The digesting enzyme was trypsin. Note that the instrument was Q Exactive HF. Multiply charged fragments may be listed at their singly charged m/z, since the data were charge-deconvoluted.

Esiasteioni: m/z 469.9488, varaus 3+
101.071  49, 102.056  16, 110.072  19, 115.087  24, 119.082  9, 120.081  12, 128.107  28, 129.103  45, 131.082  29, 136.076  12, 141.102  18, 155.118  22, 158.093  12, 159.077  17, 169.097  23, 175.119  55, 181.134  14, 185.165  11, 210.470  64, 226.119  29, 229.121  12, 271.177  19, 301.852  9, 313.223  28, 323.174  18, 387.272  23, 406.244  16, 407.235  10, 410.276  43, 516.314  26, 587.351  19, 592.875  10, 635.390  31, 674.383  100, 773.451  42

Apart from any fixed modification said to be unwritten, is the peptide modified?
No, nothing to report.

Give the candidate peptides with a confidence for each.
{"KLAPPQVSAEVLR": 0.99}

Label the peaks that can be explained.
175.12 = y1 | 387.27 = y3 | 516.31 = y4 | 587.35 = y5 | 674.38 = y6 | 773.45 = y7 | 313.22 = b3 | 410.28 = b4 | 635.39 = b6 | 158.09 = y1-NH3 | 271.18 = y2-NH3 | 131.08 = SA-CO internal | 141.10 = AP-CO internal | 159.08 = SA internal | 169.10 = AP internal | 226.12 = PQ internal | 323.17 = PPQ internal | 101.07 = Q immonium | 102.06 = E immonium

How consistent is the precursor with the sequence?
Calculated m/z: 469.9488; error: 0.0 ppm.